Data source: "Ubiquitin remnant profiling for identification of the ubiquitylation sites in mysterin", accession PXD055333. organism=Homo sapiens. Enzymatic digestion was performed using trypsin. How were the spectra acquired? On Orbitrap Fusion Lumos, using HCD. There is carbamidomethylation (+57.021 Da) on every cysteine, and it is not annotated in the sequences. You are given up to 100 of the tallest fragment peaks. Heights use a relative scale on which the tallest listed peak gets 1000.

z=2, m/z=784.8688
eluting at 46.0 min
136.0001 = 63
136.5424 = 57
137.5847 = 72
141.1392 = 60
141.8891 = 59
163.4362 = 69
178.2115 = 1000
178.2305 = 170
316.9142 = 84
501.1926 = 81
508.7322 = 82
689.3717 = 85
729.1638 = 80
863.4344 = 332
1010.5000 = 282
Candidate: DSLDQFSSSGK[GG]GAR (toss-up, 60%)
Annotation: 863.43 -> y8; 1010.50 -> y9; 689.37 -> y6